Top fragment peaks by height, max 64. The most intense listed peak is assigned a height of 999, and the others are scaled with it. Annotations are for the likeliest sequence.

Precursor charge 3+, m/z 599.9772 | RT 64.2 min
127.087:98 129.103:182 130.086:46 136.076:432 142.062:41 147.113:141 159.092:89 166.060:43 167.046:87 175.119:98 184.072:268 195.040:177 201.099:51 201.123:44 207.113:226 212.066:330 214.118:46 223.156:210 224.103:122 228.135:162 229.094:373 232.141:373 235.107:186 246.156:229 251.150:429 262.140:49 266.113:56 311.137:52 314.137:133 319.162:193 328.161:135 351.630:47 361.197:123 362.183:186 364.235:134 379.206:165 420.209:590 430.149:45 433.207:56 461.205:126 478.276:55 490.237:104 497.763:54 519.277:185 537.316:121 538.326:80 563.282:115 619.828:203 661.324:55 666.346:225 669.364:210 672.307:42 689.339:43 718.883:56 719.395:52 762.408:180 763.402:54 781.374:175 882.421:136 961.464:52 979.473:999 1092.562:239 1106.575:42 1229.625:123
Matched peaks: y1-H2O = 129.103, y1-NH3 = 130.086, y1 = 147.113, a2 = 201.099, int(VT) = 201.123, b2-NH3 = 212.066, int(NV) = 214.118, int(IH-CO) = 223.156, int(VQ) = 228.135, b2 = 229.094, int(IH) = 251.150, y2 = 262.140, b3-NH3 = 311.137, int(PTD) = 314.137, y3 = 319.162, b3 = 328.161, int(IHL) = 364.235, int(QIH) = 379.206, y4 = 420.209, int(PTDF) = 461.205, int(VQIH) = 478.276, y9 2+ = 490.237, y5 = 519.277, int(PTDFVT) = 661.324, y6 = 666.346, b6-NH3 = 689.339, y7 = 781.374, y8 = 882.421, y9-H2O = 961.464, y9 = 979.473, y10 = 1092.562, y11 = 1229.625
Call: NNVQIHLPTDFVTGDK
Estimated confidence: almost certain, 99%
Modified residues: none
Elemental formula: C79H124N22O26
Intensity explained: 59%
Bond coverage: 13 of 15
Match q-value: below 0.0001
Protein match: Phosphoglycerate kinase (DPMN_103136, A0A9D4H9A4)
Measured neutral mass: 1796.910 Da

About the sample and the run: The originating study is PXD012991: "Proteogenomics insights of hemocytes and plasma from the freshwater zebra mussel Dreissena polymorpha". Sample source (organism): Dreissena polymorpha. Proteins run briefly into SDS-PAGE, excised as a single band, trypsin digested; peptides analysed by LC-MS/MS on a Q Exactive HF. The proteins underwent trypsin digestion.